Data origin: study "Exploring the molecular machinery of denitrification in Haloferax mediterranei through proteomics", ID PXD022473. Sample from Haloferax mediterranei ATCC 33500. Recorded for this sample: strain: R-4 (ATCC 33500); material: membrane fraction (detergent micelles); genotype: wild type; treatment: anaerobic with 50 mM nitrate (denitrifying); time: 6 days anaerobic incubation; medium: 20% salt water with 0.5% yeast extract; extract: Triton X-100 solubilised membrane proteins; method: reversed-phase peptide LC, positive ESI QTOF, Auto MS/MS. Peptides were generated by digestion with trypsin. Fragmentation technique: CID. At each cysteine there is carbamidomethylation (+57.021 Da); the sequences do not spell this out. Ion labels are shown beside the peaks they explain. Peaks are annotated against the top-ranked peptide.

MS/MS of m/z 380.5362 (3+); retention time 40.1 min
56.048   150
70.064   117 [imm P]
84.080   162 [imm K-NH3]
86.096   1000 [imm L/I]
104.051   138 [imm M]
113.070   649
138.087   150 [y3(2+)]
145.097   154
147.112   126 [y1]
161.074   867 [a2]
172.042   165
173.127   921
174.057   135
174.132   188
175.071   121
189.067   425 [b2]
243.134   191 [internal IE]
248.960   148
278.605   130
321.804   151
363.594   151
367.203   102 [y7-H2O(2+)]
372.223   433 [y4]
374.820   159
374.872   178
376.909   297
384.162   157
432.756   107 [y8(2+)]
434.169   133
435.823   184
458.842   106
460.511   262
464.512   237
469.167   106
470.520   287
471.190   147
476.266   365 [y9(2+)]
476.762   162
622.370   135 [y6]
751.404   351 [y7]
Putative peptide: GMSIELHPGAK (99%)
Modified residues: none; Chemical formula: C49H82N14O15S; Calculated monoisotopic mass: 1138.5805 Da; Bond coverage: 7 of 10; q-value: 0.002; Measured neutral mass: 1138.587 Da; Specificity: one end was not made by the enzyme; Order not fixed by the main ion series: G1-M2, L6-H7, G9-A10